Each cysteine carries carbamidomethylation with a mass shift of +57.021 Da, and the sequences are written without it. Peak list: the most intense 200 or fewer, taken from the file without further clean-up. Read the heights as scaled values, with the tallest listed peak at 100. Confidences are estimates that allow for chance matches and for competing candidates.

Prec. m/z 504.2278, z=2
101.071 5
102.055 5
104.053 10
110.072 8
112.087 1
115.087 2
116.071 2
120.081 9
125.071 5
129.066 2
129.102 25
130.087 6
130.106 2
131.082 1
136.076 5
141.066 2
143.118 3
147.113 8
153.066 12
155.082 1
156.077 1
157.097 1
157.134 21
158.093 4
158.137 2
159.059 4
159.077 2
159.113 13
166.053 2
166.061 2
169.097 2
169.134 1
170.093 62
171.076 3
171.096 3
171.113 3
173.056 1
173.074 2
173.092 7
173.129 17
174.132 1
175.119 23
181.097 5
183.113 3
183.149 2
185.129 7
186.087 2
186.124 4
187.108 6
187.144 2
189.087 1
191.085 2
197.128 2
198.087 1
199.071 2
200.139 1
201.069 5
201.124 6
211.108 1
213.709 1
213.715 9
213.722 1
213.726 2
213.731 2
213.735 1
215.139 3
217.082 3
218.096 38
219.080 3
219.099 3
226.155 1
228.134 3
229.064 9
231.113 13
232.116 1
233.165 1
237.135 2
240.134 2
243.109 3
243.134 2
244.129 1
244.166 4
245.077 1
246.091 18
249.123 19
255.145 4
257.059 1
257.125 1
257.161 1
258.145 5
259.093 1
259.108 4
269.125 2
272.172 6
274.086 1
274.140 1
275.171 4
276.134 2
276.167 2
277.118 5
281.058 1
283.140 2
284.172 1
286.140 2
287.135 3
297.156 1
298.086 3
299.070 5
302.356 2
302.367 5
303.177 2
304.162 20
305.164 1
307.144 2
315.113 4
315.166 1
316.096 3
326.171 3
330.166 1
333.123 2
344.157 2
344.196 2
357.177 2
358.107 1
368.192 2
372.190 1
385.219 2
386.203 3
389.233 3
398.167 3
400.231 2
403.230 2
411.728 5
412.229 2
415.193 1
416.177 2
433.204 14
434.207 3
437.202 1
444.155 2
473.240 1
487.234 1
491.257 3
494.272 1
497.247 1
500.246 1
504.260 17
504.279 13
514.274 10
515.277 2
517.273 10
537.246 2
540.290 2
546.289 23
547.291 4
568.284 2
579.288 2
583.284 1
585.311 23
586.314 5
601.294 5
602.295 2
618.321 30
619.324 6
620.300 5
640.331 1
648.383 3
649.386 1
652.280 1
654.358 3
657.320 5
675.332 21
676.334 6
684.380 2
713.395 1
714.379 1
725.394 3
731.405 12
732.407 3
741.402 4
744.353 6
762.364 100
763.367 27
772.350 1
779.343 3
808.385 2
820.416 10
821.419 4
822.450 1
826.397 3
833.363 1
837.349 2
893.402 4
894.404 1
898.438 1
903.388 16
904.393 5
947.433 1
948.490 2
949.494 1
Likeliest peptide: NMSEIEER
P(correct): 99%
Modifications: none
Molecular formula: C39H66N12O17S
Share of listed intensity explained: 33%
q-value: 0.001
Source protein: Patatin-like phospholipase family protein (JBJ86_13590, A0AAN5PIS8)
Taxon: Legionella pneumophila
Precursor neutral mass: 1006.441 Da
Peaks accounted for: 102.055 E immonium; 104.053 M immonium; 112.087 R-NH3 immonium; 158.093 y1-NH3; 175.119 y1; 218.096 a2; 219.099 a2 isotope; 229.064 b2-NH3; 246.091 b2; 287.135 y2-NH3; 304.162 y2; 305.164 y2 isotope; 315.113 b3-H2O; 316.096 b3-NH3; 330.166 internal SEI; 333.123 b3; 415.193 y3-H2O; 416.177 y3-NH3; 433.204 y3; 434.207 y3 isotope; 444.155 b4-H2O; 546.289 y4; 547.291 y4 isotope; 657.320 y5-H2O; 675.332 y5; 676.334 y5 isotope; 744.353 y6-H2O; 762.364 y6; 763.367 y6 isotope; 893.402 y7; 894.404 y7 isotope

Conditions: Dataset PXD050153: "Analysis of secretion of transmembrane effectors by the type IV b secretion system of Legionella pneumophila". This sample is of Legionella pneumophila origin. Proteolytic enzyme: trypsin. Recorded with HCD fragmentation (instrument: Q Exactive).